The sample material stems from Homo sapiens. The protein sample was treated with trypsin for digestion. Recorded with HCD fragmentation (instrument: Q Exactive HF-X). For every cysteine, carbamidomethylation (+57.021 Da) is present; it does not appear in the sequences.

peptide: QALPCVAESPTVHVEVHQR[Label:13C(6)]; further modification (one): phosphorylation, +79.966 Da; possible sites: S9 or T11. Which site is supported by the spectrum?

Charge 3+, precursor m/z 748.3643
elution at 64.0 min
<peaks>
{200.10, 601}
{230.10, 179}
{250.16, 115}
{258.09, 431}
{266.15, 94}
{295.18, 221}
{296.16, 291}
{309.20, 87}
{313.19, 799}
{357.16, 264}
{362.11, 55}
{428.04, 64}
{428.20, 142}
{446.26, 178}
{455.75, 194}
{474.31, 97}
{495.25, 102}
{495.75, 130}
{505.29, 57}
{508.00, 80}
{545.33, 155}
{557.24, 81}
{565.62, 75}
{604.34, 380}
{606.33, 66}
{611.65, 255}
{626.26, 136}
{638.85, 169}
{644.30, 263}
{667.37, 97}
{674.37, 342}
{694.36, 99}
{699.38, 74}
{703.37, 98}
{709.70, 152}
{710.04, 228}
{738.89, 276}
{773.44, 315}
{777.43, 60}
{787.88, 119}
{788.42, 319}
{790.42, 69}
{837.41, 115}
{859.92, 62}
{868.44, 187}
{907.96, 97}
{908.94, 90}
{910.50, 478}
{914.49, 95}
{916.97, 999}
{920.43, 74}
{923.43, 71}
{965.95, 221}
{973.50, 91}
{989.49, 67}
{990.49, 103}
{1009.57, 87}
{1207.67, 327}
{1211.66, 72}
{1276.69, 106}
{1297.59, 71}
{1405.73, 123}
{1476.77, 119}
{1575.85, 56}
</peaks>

Supporting ion data: y10^2+ at 604.34 and y10 at 1207.67. Fit: S9, not T11. Site = S9; peptide = QALPCVAES[Phospho]PTVHVEVHQR[Label:13C(6)].

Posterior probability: 0.99
Fragment annotation: 200.10 [b2] | 230.10 [PC-28 internal] | 258.09 [PC internal] | 295.18 [b3-18] | 296.16 [b3-17] | 309.20 [y2] | 313.19 [b3] | 357.16 [PCV internal] | 428.20 [PCVA internal] | 446.26 [y3] | 455.75 [y7^2+] | 505.29 [y8^2+] | 545.33 [y4] | 557.24 [PCVAE internal] | 604.34 [y10^2+] | 638.85 [y11-98^2+] | 644.30 [y16^3+] | 674.37 [y5] | 703.37 [y12-98^2+] | 738.89 [y13-98^2+] | 773.44 [y6] | 787.88 [y13^2+] | 788.42 [y14-98^2+] | 837.41 [y14^2+] | 868.44 [y15-98^2+] | 910.50 [y7] | 916.97 [y16-98^2+] | 965.95 [y16^2+] | 973.50 [y17-98^2+] | 1009.57 [y8] | 1207.67 [y10] | 1276.69 [y11-98] | 1405.73 [y12-98] | 1476.77 [y13-98] | 1575.85 [y14-98]